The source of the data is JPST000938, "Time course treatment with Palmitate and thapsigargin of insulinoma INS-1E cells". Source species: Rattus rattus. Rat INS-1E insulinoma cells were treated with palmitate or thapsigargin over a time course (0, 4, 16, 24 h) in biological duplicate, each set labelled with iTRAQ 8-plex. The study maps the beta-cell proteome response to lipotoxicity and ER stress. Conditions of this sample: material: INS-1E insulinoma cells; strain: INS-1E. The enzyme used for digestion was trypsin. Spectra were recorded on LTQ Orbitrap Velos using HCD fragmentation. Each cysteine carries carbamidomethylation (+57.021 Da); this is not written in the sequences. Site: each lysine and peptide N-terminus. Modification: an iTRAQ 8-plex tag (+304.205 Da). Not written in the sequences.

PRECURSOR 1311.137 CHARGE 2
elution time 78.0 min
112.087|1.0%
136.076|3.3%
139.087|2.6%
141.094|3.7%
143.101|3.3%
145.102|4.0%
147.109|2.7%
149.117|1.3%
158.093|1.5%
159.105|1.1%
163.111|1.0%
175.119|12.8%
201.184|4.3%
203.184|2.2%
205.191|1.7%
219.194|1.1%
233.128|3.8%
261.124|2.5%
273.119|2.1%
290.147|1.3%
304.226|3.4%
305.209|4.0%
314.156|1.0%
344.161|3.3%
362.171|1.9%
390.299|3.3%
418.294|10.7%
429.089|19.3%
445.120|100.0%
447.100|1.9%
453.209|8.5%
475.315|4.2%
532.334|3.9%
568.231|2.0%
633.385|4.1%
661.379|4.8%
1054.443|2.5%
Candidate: IGGEPYTLGLFDTAGQEDYDR (confidence 0.90)
PTMs: only the fixed ones
Calculated mass: 2620.2600 Da
Share of listed intensity explained: 32%
Cleavages seen: 9 of 20
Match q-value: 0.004
From protein: Cell division control protein 42 homolog (Cdc42, Q8CFN2)
Protein positions: 46-66
Residues whose order the peaks leave open: P5-D12, T13-E17
Explained peaks: 175.119 is y1+, 418.294 is b1+, 453.209 is y3+, 661.379 is b4+, 475.315 is b2+, 633.385 is a4+, 305.209 is intact tag, 532.334 is b3+, 390.299 is a1+, 344.161 is int(PYT-H2O), 136.076 is immonium Y, 1054.443 is y9+, 273.119 is y2-NH3+, 568.231 is y4+, 362.171 is int(PYT), 158.093 is y1-NH3+, 290.147 is y2+, 112.087 is immonium R-NH3